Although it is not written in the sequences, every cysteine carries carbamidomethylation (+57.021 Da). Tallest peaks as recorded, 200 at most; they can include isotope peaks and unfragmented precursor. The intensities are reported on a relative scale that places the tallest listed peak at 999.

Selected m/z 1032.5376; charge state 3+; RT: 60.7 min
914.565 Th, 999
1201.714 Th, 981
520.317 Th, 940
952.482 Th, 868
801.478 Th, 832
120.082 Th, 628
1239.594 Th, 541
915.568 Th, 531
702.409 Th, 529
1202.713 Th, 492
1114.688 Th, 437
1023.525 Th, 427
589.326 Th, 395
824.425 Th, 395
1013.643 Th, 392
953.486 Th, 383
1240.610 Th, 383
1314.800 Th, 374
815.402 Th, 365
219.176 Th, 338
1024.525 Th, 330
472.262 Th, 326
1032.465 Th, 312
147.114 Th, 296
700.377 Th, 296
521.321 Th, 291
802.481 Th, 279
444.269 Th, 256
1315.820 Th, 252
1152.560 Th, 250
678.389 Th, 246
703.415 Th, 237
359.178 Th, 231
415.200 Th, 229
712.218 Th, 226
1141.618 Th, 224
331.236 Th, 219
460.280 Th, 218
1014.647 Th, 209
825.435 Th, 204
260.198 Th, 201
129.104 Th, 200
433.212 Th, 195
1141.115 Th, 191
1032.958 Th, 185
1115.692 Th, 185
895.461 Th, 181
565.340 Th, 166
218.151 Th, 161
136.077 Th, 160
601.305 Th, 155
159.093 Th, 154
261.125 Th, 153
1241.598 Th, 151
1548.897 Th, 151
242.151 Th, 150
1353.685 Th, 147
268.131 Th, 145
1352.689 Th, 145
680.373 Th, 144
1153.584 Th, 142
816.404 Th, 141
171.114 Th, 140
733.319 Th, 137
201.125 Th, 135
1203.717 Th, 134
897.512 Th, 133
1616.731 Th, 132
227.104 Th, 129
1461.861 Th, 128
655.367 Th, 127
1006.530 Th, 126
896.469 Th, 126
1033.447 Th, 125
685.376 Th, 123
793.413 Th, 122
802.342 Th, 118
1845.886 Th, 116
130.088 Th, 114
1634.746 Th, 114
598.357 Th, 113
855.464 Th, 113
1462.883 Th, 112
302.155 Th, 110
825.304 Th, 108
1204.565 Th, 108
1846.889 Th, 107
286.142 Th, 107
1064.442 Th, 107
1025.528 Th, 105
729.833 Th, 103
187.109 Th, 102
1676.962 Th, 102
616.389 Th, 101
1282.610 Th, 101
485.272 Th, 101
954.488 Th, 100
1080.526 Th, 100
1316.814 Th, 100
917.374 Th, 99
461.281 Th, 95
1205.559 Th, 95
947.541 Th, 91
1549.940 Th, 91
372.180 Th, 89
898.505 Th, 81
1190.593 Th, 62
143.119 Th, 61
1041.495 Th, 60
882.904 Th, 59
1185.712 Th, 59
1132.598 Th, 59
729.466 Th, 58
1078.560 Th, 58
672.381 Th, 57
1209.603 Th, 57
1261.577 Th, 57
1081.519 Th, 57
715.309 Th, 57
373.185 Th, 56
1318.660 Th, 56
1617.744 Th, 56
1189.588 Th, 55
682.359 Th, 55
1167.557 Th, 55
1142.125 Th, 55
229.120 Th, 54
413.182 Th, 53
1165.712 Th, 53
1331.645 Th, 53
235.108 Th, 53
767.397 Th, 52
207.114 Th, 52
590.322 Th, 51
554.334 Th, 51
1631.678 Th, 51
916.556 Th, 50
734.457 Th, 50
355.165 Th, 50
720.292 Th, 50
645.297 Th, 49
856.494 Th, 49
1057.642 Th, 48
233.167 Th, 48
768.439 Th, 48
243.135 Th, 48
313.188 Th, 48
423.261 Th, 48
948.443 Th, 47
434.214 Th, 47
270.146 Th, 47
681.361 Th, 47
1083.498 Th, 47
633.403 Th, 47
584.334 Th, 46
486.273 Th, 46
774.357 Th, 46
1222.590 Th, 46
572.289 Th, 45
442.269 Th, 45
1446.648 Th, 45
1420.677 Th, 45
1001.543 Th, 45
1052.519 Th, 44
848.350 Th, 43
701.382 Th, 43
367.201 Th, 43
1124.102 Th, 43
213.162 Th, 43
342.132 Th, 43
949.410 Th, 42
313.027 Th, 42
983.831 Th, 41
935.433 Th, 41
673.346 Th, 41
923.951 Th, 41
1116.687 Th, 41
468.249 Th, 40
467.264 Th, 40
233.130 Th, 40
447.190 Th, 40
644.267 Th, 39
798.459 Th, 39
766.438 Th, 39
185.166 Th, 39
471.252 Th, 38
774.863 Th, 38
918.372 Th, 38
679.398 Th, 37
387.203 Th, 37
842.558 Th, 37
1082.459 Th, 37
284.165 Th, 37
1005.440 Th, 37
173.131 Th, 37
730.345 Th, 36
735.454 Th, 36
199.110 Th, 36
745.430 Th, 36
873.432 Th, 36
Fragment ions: {"147.114": "y1", "218.151": "y2", "331.236": "y3", "460.280": "y4", "589.326": "y5", "702.409": "y6", "801.478": "y7", "914.565": "y8", "1013.643": "y9", "1114.688": "y10", "1201.714": "y11", "1314.800": "y12", "1461.861": "y13", "1548.897": "y14", "1676.962": "y16", "1141.115": "y22^2", "171.114": "b2", "302.155": "b3", "359.178": "b4", "472.262": "b5", "601.305": "b6", "700.377": "b7", "815.402": "b8", "1041.495": "b10", "1204.565": "b11", "1261.577": "b12", "1634.746": "b17", "129.104": "y1-H2O", "130.088": "y1-NH3", "201.125": "y2-NH3", "442.269": "y4-H2O", "685.376": "y6-NH3", "766.438": "y14-NH3^2", "1132.598": "y22-NH3^2", "682.359": "b7-H2O", "1616.731": "b17-H2O", "143.119": "a2", "444.269": "a5", "672.381": "a7", "185.166": "int(VL-CO)", "199.110": "int(PE-CO)", "207.114": "int(SF-CO)", "213.162": "int(VL)", "227.104": "int(PE)", "229.120": "int(EV)", "235.108": "int(SF)", "243.135": "int(IE)", "342.132": "int(DPE)", "372.180": "int(IEE)", "447.190": "int(PEYG)", "471.252": "int(VIEE)", "120.082": "Imm-F", "136.077": "Imm-Y", "461.281": "y4 13C", "701.382": "b7 13C", "703.415": "y6 13C", "802.481": "y7 13C", "816.404": "b8 13C", "915.568": "y8 13C", "1014.647": "y9 13C", "1115.692": "y10 13C", "1116.687": "y10 13C2", "1141.618": "y22^2 13C", "1142.125": "y22^2 13C2", "1202.713": "y11 13C", "1203.717": "y11 13C2", "1205.559": "b11 13C", "1617.744": "b17-H2O 13C"}
Candidate: GLMGIEVDPEYGGTGASFLSTVLVIEELAK 0.99
Mods: none
Precursor mass error: +4.1 ppm
Explained intensity: 47%
Cleavages seen: 25 of 29
Source protein: Short/branched chain specific acyl-CoA dehydrogenase, mitochondrial (ACADSB, P45954)
Protein positions: 101-130
Organism: Homo sapiens
Order not shown by the fragments: G1-L2, P9-E10, G13-T14, G15-A16

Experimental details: Sample from Homo sapiens. Fragmentation by HCD.